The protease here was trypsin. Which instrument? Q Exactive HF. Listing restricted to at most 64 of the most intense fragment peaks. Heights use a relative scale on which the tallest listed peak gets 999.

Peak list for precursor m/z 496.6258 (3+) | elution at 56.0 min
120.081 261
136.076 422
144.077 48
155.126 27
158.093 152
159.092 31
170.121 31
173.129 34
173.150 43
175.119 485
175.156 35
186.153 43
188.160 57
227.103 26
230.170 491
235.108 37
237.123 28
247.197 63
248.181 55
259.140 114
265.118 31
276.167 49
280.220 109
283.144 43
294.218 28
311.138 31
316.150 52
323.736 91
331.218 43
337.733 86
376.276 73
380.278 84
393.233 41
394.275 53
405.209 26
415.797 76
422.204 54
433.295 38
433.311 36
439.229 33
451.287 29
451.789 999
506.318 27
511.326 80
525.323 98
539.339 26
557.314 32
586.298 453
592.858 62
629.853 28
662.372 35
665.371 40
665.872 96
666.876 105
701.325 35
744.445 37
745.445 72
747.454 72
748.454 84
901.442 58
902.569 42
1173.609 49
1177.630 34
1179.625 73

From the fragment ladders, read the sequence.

The precursor at m/z 496.6258 with charge 3+ has a neutral mass of 1486.856 Da.

y series, C-terminal end first, starting from the mass of water plus a proton (19.018):
y1 175.119: +156.101 = R
y2 276.167: +101.048 = T
y3 439.229: +163.062 = Y
y4 586.298: +147.069 = F
y5 701.325: +115.027 = D
y7 901.442: +200.117 = a gap that fits L/I + S, or T + V (order open)
Subtracting the last y ion from MH+: 586.42 = K(+229.16) with the terminal +229.16

Partial sequence: (tmt)-K(tmt){200.117}DFYTR.

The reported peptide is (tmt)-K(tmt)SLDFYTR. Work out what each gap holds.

The gap of 200.117 is SL, calculated 200.116.
Its calculated mass is 1486.855 Da, and the precursor gives 1486.856.

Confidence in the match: high
Ions assigned:
* 175.119 = y1 +R
* 276.167 = y2 +T
* 439.229 = y3 +Y
* 586.298 = y4 +F
* 701.325 = y5 +D
* 901.442 = y7 +SL
* 294.218 = b1^2 +(tmt)-K(tmt)
* 337.733 = b2^2 +S
* 394.275 = b3^2 +L
* 902.569 = b4 +D
* 451.789 = b4^2
* 525.323 = b5^2 +F
* 158.093 = y1-NH3
* 259.140 = y2-NH3
* 422.204 = y3-NH3
* 237.123 = int. YT-CO
* 265.118 = int. YT
* 283.144 = int. FY-CO
* 311.138 = int. FY
* 316.150 = int. SLD
* 120.081 = imm. F
* 136.076 = imm. Y
* 230.170 = intact tag